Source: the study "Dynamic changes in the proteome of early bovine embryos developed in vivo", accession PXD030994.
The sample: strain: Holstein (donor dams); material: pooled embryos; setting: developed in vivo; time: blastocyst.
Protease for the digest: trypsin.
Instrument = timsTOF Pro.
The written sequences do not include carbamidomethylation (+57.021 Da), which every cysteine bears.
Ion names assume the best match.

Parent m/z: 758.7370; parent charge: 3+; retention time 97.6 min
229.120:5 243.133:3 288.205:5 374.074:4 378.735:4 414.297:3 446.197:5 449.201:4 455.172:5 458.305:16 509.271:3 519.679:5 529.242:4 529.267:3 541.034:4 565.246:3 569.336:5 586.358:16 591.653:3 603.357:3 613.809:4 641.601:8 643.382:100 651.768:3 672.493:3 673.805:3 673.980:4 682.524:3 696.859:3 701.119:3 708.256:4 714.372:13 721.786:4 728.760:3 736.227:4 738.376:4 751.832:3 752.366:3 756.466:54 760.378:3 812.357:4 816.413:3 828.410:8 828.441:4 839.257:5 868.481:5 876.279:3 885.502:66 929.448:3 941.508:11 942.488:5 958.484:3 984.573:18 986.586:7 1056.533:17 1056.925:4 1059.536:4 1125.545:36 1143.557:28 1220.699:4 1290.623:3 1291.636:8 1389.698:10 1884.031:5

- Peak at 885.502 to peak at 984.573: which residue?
  A gap of 99.071 fits valine (V), residue mass 99.068.

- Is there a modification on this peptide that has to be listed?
  No, nothing to report.

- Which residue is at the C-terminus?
  Arginine (R).

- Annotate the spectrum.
  288.205 [y_2], 458.305 [y_4], 586.358 [y_5], 643.382 [y_6], 756.466 [y_7], 378.735 [y_7^2], 885.502 [y_8], 984.573 [y_9], 714.372 [b_6], 828.410 [b_7], 941.508 [b_8], 1056.533 [b_9], 1143.557 [b_10], 1290.623 [b_11], 1389.698 [b_12], 569.336 [y_5-NH3], 868.481 [y_8-NH3], 1125.545 [b_10-H2O], 243.133 [internal LE], 449.201 [internal DSFV]

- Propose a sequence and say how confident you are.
  FPVQLENIDSFVELGQVALR, probability 98%